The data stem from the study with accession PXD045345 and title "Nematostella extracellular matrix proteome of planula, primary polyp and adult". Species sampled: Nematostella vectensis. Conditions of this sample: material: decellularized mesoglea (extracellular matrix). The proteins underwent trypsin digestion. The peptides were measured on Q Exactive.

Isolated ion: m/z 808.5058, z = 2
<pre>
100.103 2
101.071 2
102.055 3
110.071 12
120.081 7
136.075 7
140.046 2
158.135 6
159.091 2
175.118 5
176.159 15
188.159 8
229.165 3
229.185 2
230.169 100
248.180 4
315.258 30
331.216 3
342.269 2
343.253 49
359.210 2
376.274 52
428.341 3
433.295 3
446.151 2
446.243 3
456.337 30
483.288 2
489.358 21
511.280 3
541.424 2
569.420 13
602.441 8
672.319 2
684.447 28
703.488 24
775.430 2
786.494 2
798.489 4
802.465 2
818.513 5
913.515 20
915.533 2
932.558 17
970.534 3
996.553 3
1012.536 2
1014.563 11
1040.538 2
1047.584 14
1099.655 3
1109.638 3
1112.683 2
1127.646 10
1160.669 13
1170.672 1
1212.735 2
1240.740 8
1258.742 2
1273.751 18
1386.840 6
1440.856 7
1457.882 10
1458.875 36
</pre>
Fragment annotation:
230.169 intact tag
315.258 a1
343.253 b1
376.274 y1
428.341 a2
446.151 int(DNDT)
456.337 b2
489.358 y2
541.424 a3
569.420 b3
602.441 y3
684.447 b4
703.488 y4
798.489 b5
818.513 y5
913.515 b6
915.533 y6-NH3
932.558 y6
996.553 b7-H2O
1014.563 b7
1047.584 y7
1099.655 a8
1109.638 b8-H2O
1127.646 b8
1160.669 y8
1212.735 a9
1240.740 b9
1273.751 y9
ID: [+229.1629]-ILLDNDTLLK[+229.1629] [99%]
Mods: a TMT 6/10/11-plex tag on the N-terminus and a TMT 6/10/11-plex tag on K10 | Elemental formula: C68[13C]8H132N14[15N]2O21 | Precursor error: +0.5 ppm | Bond coverage: 9 of 9 | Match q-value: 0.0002